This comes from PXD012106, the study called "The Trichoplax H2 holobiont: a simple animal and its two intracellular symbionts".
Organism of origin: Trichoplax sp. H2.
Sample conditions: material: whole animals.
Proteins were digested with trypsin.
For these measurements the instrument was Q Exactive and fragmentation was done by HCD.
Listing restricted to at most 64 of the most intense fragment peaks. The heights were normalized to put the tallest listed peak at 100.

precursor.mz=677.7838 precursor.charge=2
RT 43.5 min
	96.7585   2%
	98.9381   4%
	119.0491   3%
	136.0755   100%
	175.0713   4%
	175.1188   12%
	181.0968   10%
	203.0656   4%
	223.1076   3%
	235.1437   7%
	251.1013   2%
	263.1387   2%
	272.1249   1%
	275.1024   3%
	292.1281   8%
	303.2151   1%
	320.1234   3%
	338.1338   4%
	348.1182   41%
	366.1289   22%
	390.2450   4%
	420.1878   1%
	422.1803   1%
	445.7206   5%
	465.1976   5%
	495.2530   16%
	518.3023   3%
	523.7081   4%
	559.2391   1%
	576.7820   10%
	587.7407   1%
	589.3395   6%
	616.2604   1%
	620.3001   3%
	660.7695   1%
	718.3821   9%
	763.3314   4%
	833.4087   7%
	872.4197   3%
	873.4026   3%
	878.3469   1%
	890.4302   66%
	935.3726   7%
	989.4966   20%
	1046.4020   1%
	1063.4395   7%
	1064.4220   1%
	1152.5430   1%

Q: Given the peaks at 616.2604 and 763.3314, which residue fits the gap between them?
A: With a residue mass of 147.0684, phenylalanine (F) matches the gap of 147.0710.

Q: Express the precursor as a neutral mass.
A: 1353.553 Da; that is (m/z − 1.00728) times 2.

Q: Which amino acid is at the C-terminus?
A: Residue: arginine (R).

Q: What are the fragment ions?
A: 136.0755 is imm(Y), 175.1188 is y1, 292.1281 is b2, 1063.4395 is y9, 935.3726 is y8, 523.7081 is y9-NH3++, 763.3314 is y6, 275.1024 is b2-NH3, 320.1234 is internal GDF, 1046.4020 is y9-NH3, 420.1878 is b3, 587.7407 is y10-NH3++, 422.1803 is y3, 616.2604 is y5, 878.3469 is y7, 559.2391 is y4

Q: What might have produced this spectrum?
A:
1. YQQGDFGHC(+57.02)SR (firm)